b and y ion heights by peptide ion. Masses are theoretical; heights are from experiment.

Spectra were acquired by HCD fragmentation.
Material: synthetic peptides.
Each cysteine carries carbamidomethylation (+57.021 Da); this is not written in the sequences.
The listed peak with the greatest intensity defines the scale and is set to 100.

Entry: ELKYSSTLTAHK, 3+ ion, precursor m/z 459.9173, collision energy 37
147.113 17 y1
228.632 6 y4^2
243.134 3 b2
284.172 90 y2
285.174 13 y5^2
335.698 1 y6^2
355.209 38 y3
371.229 3 b3
456.257 100 y4
504.261 2 y9^2
534.292 8 b4
569.341 39 y5
621.324 4 b5
670.388 12 y6
708.356 3 b6
757.420 5 y7
809.404 4 b7
844.452 5 y8
1007.516 3 y9

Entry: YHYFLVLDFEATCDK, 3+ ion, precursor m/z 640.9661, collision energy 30
147.113 18 y1
262.140 16 y2
301.130 24 b2
422.170 36 y3
435.687 5 y7^2
464.193 29 b3
523.218 40 y4
594.255 100 y5
611.261 25 b4
723.298 74 y6
724.345 75 b5
823.414 96 b6
870.366 46 y7
936.498 15 b7
985.393 62 y8
1051.525 36 b8
1098.477 14 y9

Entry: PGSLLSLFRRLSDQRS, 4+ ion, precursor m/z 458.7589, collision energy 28
106.050 1 y1
155.081 3 b2
242.114 1 b3
355.198 1 b4
376.561 1 b10^3
390.210 10 y3
443.266 1 b12^3
455.585 1 y11^3
468.282 1 b5
481.609 6 b13^3
493.279 3 y12^3
524.295 1 b14^3
530.974 4 y13^3
555.314 1 b6
559.985 24 y14^3
578.992 100 y15^3
582.815 1 y9^2
592.269 1 y5
682.873 1 y11^2
705.353 1 y6

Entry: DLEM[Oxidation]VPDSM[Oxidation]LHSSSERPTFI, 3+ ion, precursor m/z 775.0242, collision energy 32
132.102 6 y1
229.118 51 b2
279.170 5 y2
358.161 48 b3
477.271 8 y4
505.196 42 b4
580.788 12 y10^2
604.265 6 b5
633.372 5 y5
637.330 8 y11^2
710.848 2 y12^2
754.364 24 y13^2
762.414 4 y6
811.878 7 y14^2
849.446 7 y7
860.404 100 y15^2
909.938 14 y16^2
936.479 13 y8
983.456 5 y17^2
1023.511 35 y9
1160.569 21 y10
1273.654 6 y11

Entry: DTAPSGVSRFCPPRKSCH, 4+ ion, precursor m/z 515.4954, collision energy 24
156.077 17 y1
217.082 12 b2
510.249 5 b14^3
529.926 2 y13^3
558.937 7 y14^3
591.287 100 y15^3
614.967 78 y16^3

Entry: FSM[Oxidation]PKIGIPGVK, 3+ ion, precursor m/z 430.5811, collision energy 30
147.113 28 y1
200.631 22 y4^2
235.108 9 b2
246.181 6 y2
303.203 10 y3
304.149 1 b5^2
342.226 1 y7^2
360.691 1 b6^2
382.143 5 b3
400.255 100 y4
406.274 7 y8^2
454.800 42 y9^2
513.340 3 y5
528.318 16 y10^2
570.361 34 y6
571.834 61 y11^2
683.445 29 y7
720.375 1 b6
777.396 9 b7
811.540 6 y8
890.480 1 b8
908.593 32 y9
1044.555 1 b10

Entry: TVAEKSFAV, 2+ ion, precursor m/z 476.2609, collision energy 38
118.086 49 y1
189.123 27 y2
201.123 100 b2
272.160 14 b3
336.192 3 y3
382.203 5 b7^2
551.319 42 y5
680.361 15 y6
751.398 47 y7

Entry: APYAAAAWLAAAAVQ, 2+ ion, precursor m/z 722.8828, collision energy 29
147.076 100 y1
169.097 3 b2
246.145 56 y2
317.182 8 y3
332.160 6 b3
388.219 5 y4
403.198 9 b4
459.256 3 y5
474.235 13 b5
530.293 2 y6
545.272 17 b6
616.309 16 b7
643.377 2 y7
802.388 18 b8
915.472 30 b9
986.509 39 b10
1057.547 30 b11
1128.584 27 b12
1199.621 18 b13
1298.689 2 b14

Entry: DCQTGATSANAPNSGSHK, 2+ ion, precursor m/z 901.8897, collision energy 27
276.065 32 b2
505.171 41 b4
633.230 28 b6
726.353 100 y7
764.361 29 y16^2
797.390 45 y8
911.433 31 y9
982.470 34 y10
1069.502 79 y11
1077.427 43 b11
1170.550 72 y12
1174.479 27 b12
1298.608 41 y14
1399.656 29 y15

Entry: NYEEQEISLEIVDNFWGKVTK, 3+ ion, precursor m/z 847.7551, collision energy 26
147.113 2 y1
248.160 8 y2
278.114 42 b2
347.229 4 y3
407.156 24 b3
475.324 1 y4
490.272 2 y8^2
532.345 6 y5
536.199 7 b4
597.319 1 y10^2
653.861 4 y11^2
664.257 3 b5
718.425 8 y6
774.925 9 y13^2
793.300 2 b6
818.441 31 y14^2
865.493 4 y7
874.983 27 y15^2
906.384 1 b7
939.504 34 y16^2
979.536 9 y8
1003.533 37 y17^2
1068.055 63 y18^2
1094.563 11 y9
1132.576 100 y19^2
1193.631 12 y10
1214.108 3 y20^2
1306.715 7 y11
1435.758 6 y12
1635.874 6 y14